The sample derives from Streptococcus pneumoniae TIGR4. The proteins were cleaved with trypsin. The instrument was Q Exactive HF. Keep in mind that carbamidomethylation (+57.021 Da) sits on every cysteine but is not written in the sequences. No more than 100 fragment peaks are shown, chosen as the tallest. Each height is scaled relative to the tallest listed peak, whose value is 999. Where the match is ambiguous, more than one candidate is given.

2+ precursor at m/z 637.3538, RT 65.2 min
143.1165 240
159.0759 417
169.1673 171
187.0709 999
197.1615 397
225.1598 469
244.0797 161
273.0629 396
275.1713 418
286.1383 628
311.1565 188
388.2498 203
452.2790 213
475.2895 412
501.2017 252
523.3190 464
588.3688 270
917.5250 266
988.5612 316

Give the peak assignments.
b2 187.0709; b3 286.1383; y3 275.1713; a2 159.0759; y5 475.2895; y10 988.5612; y6 588.3688; y9 917.5250; y4 388.2498

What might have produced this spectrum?
GEVADLTISLAGK (99%)

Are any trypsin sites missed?
No missed sites.

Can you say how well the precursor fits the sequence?
The deviation from the calculated m/z of 637.3535 is +0.4 ppm.

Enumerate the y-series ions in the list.
y3, y4, y5, y6, y9 and y10.